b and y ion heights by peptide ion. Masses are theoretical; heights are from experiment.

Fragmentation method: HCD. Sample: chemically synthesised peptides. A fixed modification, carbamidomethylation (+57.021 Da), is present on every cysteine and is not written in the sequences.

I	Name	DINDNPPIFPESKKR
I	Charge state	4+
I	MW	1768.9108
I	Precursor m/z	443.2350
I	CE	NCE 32
Product m/z	Rel. Int.	annotation
175.119	16.00	y1
229.118	18.99	b2
259.674	14.00	y4^2+
303.214	7.00	y2
324.195	1.00	y5^2+
343.161	6.00	b3
367.885	9.00	y9^3+
372.722	68.02	y6^2+
400.236	29.00	y10^3+
431.309	4.00	y3
446.256	56.98	y7^2+
458.188	6.00	b4
502.798	10.00	y8^2+
518.341	21.00	y4
551.324	73.00	y9^2+
572.231	9.00	b5
599.851	100.00	y10^2+
647.383	13.00	y5
656.872	3.00	y11^2+
669.284	2.00	b6
744.436	91.02	y6
891.505	41.99	y7
1004.589	8.00	y8
1101.641	14.00	y9

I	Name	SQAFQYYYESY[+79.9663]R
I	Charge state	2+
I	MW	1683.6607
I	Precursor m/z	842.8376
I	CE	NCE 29
Product m/z	Rel. Int.	annotation
175.119	10.00	y1
216.098	81.01	b2
287.135	85.01	b3
418.149	3.00	y2
434.203	18.01	b4
505.181	24.00	y3
562.262	4.00	b5
634.223	15.00	y4
725.325	7.00	b6
797.287	60.99	y5
960.350	79.98	y6
1123.413	100.00	y7
1251.472	15.00	y8
1398.540	36.01	y9
1469.577	37.01	y10

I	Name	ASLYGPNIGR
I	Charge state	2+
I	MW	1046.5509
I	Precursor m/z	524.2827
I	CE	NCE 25
Product m/z	Rel. Int.	annotation
159.076	5.00	b2
232.140	6.00	y2
272.160	18.01	b3
278.664	4.00	y5^2+
307.174	3.00	y6^2+
345.224	1.00	y3
388.706	20.00	y7^2+
435.224	6.00	b4
445.248	18.99	y8^2+
488.764	3.00	y9^2+
492.245	3.00	b5
556.320	34.01	y5
613.342	100.00	y6
776.405	62.99	y7
889.489	7.00	y8

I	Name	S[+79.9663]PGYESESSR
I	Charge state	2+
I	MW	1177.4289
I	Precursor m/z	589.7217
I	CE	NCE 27
Product m/z	Rel. Int.	annotation
175.119	5.00	y1
262.151	1.00	y2
265.058	10.00	b2
322.080	6.00	b3
349.183	7.00	y3
429.185	11.00	y7^2+
478.226	5.00	y4
485.143	4.00	b4
506.223	32.01	y9^2+
565.258	32.01	y5
614.186	2.00	b5
694.300	46.00	y6
857.364	100.00	y7
914.385	20.00	y8
1011.438	2.00	y9

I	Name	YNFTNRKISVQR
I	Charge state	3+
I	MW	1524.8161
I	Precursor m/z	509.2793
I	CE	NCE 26
Product m/z	Rel. Int.	annotation
175.119	2.00	y1
278.114	23.00	b2
402.246	2.00	y3
425.182	3.00	b3
462.738	4.00	b7^2+
489.278	16.00	y4
500.804	7.00	y8^2+
519.280	11.00	b8^2+
551.328	37.01	y9^2+
602.362	8.00	y5
624.862	100.00	y10^2+
681.884	52.00	y11^2+
730.457	1.00	y6
924.469	1.00	b7

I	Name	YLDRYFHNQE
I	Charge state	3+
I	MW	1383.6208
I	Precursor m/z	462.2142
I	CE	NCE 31
Product m/z	Rel. Int.	annotation
148.060	36.50	y1
274.645	1.59	b4^2+
276.119	14.28	y2
277.155	15.87	b2
390.162	15.87	y3
429.711	1.59	b6^2+
497.230	11.11	y7^2+
498.240	41.26	b7^2+
527.221	17.46	y4
548.283	12.70	b4
554.744	71.44	y8^2+
555.262	92.04	b8^2+
611.286	100.00	y9^2+
619.291	12.70	b9^2+
674.289	3.17	y5
711.346	6.35	b5
858.414	20.63	b6
995.473	4.76	b7
1109.516	3.17	b8